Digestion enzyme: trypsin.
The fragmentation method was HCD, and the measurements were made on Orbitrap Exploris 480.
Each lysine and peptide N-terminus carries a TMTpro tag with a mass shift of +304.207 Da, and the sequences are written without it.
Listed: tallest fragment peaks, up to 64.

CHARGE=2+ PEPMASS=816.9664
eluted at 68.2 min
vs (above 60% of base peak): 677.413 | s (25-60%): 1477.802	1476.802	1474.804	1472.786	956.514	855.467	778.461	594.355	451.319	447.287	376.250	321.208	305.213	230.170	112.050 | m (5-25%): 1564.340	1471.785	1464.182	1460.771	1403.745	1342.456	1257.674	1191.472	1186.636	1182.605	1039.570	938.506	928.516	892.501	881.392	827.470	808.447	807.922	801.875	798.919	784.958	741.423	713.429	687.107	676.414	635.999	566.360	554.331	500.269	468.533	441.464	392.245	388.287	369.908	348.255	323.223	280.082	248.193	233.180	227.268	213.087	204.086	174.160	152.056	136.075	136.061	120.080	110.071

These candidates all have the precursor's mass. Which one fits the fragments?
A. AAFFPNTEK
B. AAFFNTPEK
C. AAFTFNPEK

The peptide is AAFFNTPEK (B).

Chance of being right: 0.99
Ions assigned: {"120.08": "F immonium", "305.21": "tag ion", "348.26": "a1", "376.25": "b1", "447.29": "b2", "451.32": "y1", "566.36": "a3", "594.36": "b3", "677.41": "y3", "713.43": "a4", "741.42": "b4", "778.46": "y4", "808.45": "precursor-NH3++", "827.47": "a5", "855.47": "b5", "892.50": "y5", "928.52": "a6", "938.51": "b6-H2O", "956.51": "b6", "1039.57": "y6", "1182.61": "b8", "1186.64": "y7", "1257.67": "y8"}